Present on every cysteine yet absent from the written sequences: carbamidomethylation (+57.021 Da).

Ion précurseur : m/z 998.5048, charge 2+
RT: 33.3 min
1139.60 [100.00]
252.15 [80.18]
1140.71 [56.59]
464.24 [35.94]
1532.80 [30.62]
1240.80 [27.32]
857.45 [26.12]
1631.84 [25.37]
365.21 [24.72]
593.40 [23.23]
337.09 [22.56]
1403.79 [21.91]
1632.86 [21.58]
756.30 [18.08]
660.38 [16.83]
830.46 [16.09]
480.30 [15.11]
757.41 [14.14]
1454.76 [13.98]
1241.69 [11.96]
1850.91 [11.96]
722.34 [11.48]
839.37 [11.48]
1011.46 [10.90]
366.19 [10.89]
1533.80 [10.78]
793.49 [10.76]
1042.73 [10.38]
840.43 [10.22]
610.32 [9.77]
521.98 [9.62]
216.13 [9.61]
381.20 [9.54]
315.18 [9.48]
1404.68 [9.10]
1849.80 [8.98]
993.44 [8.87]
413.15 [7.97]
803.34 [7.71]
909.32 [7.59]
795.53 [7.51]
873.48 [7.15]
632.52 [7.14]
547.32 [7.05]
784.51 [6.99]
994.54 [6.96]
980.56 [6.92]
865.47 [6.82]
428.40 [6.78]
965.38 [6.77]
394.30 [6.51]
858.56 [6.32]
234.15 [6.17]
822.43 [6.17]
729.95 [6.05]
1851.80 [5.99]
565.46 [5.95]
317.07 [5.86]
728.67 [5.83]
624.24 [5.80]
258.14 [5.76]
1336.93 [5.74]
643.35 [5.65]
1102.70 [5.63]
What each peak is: 547.32 [y_5]; 660.38 [y_6]; 830.46 [y_8]; 1042.73 [y_10]; 521.98 [y_10++]; 1139.60 [y_11]; 1240.80 [y_12]; 1403.79 [y_13]; 1532.80 [y_14]; 1631.84 [y_15]; 252.15 [b_3]; 365.21 [b_4]; 464.24 [b_5]; 593.40 [b_6]; 756.30 [b_7]; 857.45 [b_8]; 1849.80 [b_18]; 258.14 [y_2-H2O]; 643.35 [y_6-NH3]; 234.15 [b_3-H2O]; 839.37 [b_8-H2O]; 565.46 [a_6]; 858.56 [b_8 isotope]; 1140.71 [y_11 isotope]; 1241.69 [y_12 isotope]; 1404.68 [y_13 isotope]; 1533.80 [y_14 isotope]; 1632.86 [y_15 isotope]; 1850.91 [b_18 isotope]
Best hit: GGHIVEYTPPDAVIEAAEK (confidence 0.99)
Mods: none; Calculated mass: 1994.9949 Da; Precursor error: +0.1 ppm; Matched intensity: 68%; Bond coverage: 11 of 18; Neutral mass: 1994.995 Da; Stretches of unproven order: G1-H3, P10-D11, A12-V13, E15-E18

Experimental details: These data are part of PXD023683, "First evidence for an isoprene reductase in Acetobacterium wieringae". Pooled cell aggregates bead-beaten, 30 kDa filter washed, FASP with DTT/iodoacetamide and trypsin; nanoLC C18 30 min gradient, Orbitrap Fusion Lumos positive ESI data-dependent acquisition, label-free. Sample conditions: organism: enrichment culture (Acetobacterium wieringae and Comamonas sp.); material: cells; medium: H2/bicarbonate minimal medium; treatment: isoprene; time: 10 days. Proteolytic enzyme: trypsin. Acquired on Orbitrap Fusion Lumos with HCD. Fragment m/z values are accurate only to about 0.5.